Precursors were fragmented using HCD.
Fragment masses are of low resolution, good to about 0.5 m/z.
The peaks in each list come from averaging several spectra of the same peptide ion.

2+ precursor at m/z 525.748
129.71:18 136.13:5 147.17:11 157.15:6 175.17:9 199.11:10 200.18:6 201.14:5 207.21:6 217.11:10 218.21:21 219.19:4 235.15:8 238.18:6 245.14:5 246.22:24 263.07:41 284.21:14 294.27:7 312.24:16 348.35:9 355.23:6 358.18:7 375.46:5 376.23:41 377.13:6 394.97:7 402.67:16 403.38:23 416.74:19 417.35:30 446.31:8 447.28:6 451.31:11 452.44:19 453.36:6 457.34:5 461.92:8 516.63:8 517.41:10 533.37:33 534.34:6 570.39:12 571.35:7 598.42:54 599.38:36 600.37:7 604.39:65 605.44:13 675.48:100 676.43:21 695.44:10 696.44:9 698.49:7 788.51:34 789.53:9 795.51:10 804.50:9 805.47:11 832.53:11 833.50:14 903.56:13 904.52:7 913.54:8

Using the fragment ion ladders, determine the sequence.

Precursor: m/z 525.748; charge: 2+; neutral mass: 1049.481 Da.

y ions in order from the C-terminus, measured from water plus a proton (19.018):
y1 175.17: +156.15 = R
y2 246.22: +71.05 = A
y4 446.31: +200.09 = possibly A + E, or C + P, or L/I + S, or T + V
y5 533.37: +87.06 = S
y6 604.39: +71.02 = A
y7 675.48: +71.09 = A
y8 788.51: +113.03 = L/I
y9 903.56: +115.05 = D
What is left from the last y ion to MH+: 146.93 = perhaps F, or M(+15.99)

b ladder as read from the N-terminus, with a proton (1.007) as the base:
b2 263.07: +262.06 = possibly D + F, or D + M(+15.99), or M + M, or V + Y
b3 376.23: +113.16 = L/I
b4 447.28: +71.05 = A
b? 805.47: +358.19 = a gap that this step does not resolve
The whole peptide (MH+ - H2O) lies 227.01 above the last b ion, matching possibly A + R, or K/Q + V, or L/I + N

Reading, N- to C-terminus: [gap 146.93]DLAAS[gap 200.09]AR (unresolved stretches are given as masses). I and L are not distinguished.

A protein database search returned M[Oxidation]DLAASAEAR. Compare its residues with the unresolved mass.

M[Oxidation] accounts for the 146.93 gap (calc. 147.035).
AE accounts for the 200.09 gap (calc. 200.080).
Total: 1049.481 Da calculated, 1049.481 Da from the precursor.

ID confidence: 99%
Assigned peaks: {"157.15": "y1-H2O", "175.17": "y1", "235.15": "a2", "245.14": "b2-H2O", "246.22": "y2", "263.07": "b2", "348.35": "a3", "376.23": "b3", "377.13": "b3 M+1", "394.97": "y8^2+", "446.31": "y4", "447.28": "b4", "452.44": "y9^2+", "533.37": "y5", "534.34": "y5 M+1", "604.39": "y6", "675.48": "y7", "788.51": "y8", "789.53": "y8 M+1", "805.47": "b8", "903.56": "y9", "904.52": "y9 M+1"}